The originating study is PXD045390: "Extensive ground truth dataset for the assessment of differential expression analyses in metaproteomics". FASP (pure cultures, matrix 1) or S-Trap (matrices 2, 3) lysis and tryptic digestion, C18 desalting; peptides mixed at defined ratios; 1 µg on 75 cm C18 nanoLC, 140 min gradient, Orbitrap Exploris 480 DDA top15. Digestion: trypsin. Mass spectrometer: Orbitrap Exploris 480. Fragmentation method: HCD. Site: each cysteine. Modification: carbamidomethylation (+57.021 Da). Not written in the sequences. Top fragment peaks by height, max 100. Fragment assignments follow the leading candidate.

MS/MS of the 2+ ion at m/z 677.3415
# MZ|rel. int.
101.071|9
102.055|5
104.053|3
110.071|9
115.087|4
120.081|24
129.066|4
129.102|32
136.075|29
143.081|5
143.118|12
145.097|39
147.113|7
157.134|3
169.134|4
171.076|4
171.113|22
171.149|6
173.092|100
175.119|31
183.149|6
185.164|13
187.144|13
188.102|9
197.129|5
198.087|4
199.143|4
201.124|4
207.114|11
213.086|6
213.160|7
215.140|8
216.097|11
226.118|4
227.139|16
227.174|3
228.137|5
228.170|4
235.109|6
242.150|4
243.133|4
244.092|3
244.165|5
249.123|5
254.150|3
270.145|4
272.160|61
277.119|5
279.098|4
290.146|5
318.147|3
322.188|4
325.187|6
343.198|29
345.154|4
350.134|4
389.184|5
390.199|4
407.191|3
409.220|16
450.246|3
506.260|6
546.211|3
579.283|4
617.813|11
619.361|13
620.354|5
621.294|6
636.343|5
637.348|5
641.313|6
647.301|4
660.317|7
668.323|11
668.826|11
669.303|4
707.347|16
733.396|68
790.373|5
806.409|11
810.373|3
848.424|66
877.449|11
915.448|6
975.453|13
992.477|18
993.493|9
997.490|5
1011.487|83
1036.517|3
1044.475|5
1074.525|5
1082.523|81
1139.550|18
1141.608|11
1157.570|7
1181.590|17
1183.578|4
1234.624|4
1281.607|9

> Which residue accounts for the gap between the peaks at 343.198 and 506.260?
Difference 163.062, in line with tyrosine (Y) (residue mass 163.063).

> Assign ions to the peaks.
imm F = 120.08, imm Y = 136.08, int(AV-CO) = 143.12, a2 = 145.10, int(AV) = 171.11, b2 = 173.09, y1 = 175.12, int(IS) = 201.12, int(AY-CO) = 207.11, int(AY) = 235.11, int(AVA) = 242.15, a3 = 244.17, b3-H2O = 254.15, b3 = 272.16, int(YD) = 279.10, y2 = 322.19, b4-H2O = 325.19, b4 = 343.20, int(AYD) = 350.13, y3 = 409.22, b5 = 506.26, y12-H2O(2+) = 617.81, y5 = 619.36, b6 = 621.29, precursor-NH3(2+) = 668.83, y7 = 733.40, y8 = 848.42, y9 = 1011.49, y10 = 1082.52, y11 = 1181.59, y12-H2O = 1234.62

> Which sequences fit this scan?
TAVAYDGGPISFR
Match confidence: very high

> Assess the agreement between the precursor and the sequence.
We calculate m/z 677.3435, so the error is -3.0 ppm.

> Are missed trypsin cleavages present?
Zero.